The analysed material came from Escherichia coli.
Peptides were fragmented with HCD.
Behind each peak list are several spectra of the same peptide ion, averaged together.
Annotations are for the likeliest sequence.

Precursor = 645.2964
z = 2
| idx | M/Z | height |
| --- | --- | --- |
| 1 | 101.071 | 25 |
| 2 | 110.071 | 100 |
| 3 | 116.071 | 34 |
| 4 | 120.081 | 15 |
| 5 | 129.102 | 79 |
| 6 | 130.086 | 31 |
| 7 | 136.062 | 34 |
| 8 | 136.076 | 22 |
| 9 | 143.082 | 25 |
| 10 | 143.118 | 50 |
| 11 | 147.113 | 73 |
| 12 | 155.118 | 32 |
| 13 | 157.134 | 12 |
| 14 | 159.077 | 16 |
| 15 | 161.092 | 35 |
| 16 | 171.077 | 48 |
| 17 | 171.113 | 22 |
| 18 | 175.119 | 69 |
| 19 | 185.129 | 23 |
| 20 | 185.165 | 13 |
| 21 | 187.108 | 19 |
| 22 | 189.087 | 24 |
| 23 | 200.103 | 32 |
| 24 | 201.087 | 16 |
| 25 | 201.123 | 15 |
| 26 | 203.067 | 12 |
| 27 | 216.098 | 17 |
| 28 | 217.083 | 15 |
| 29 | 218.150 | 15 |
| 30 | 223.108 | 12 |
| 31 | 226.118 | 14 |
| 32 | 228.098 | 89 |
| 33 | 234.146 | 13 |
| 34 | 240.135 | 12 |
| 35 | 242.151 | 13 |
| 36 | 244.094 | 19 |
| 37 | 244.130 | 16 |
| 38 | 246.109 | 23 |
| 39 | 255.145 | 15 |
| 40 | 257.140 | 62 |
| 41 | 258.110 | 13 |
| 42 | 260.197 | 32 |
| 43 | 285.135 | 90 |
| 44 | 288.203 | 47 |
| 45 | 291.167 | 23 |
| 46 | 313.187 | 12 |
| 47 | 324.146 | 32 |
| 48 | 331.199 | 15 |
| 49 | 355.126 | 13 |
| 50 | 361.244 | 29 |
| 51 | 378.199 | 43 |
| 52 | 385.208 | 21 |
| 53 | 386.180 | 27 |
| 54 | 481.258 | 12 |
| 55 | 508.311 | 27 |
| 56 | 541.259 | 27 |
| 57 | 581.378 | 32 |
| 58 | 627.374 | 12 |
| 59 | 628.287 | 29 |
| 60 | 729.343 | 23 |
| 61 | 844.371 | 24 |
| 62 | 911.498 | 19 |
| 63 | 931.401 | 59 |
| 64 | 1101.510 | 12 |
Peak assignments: 147.113 y1, 234.146 y2, 291.167 y3, 378.199 y4, 541.259 y5, 729.343 y7, 844.371 y8, 931.401 y9, 1101.510 y11, 189.087 b2, 246.109 b3, 129.102 y1-18, 130.086 y1-17, 171.077 b2-18, 228.098 b3-18, 161.092 a2, 136.076 Y immonium
Match: STGISDTSYSGSK
How sure: near certain
Modifications: none | Molecular formula: C52H84N14O24 | Backbone bonds with an ion: 10 of 12 | From protein: Outer membrane protein TolC (tolC, P02930) | Protein's organism: Escherichia coli